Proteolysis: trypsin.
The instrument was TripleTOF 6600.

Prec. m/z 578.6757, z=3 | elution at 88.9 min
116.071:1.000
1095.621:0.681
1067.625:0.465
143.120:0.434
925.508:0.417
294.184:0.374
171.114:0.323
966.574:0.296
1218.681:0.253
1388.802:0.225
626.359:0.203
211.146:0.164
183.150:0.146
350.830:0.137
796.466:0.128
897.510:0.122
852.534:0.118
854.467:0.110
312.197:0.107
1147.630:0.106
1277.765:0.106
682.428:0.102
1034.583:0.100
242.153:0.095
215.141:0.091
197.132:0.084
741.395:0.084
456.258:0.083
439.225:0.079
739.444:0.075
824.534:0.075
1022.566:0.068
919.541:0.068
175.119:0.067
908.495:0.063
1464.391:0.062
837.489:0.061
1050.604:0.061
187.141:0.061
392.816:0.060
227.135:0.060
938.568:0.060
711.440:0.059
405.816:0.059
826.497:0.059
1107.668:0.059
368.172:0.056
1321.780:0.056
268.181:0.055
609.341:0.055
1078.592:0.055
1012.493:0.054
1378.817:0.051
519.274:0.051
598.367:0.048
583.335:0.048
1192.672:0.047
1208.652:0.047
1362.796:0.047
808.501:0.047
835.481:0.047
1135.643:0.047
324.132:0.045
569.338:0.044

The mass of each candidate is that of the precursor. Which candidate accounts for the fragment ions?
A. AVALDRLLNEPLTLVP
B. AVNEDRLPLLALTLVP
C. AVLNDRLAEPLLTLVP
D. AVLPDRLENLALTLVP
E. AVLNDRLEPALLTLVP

A, AVALDRLLNEPLTLVP.

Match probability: 0.99
What each peak is:
ion	m/z
y1	116.071
a2	143.120
b2	171.114
int PL-CO	183.150
int PL	211.146
y2	215.141
b3	242.153
int ALDR	456.258
a6	598.367
b6-NH3	609.341
b6	626.359
b7	739.444
a8	824.534
b8	852.534
b9	966.574
a10	1067.625
b10-NH3	1078.592
b10	1095.621
b11	1192.672
b13-H2O	1388.802